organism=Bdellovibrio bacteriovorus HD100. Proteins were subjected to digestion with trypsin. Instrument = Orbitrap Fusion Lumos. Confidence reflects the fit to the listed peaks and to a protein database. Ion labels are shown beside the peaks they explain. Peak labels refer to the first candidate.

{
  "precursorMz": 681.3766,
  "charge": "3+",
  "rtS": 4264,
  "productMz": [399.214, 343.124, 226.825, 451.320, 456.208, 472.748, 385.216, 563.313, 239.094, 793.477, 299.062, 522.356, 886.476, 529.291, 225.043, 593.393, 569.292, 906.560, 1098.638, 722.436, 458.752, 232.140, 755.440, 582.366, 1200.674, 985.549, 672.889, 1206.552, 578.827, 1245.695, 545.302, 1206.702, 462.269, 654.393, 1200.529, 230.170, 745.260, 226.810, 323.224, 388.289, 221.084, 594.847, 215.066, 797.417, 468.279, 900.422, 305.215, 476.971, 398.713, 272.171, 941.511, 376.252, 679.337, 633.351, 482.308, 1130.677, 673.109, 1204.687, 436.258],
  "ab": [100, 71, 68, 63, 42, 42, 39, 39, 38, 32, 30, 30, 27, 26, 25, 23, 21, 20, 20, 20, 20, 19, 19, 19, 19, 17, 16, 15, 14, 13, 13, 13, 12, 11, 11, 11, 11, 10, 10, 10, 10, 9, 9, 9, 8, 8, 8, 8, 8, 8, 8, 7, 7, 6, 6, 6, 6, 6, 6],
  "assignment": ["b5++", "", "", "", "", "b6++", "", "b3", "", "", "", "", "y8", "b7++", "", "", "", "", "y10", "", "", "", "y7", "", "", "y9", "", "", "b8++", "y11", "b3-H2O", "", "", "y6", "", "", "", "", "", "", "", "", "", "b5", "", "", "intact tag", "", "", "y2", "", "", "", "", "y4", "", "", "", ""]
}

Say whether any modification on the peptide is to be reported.
Yes, the peptide bears a TMTpro tag on the N-terminus.

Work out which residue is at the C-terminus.
The residue is arginine (R).

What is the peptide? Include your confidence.
(tmtpro)-GNSPHFLVMTATPIPR (0.99)

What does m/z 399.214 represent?
Assignment for m/z 399.214: b5++, i.e. the first 5 residues (GNSPH), charge 2+.

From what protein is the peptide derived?
ATP-dependent DNA helicase RecG (recG, Q6MKR1), residues 420 to 435.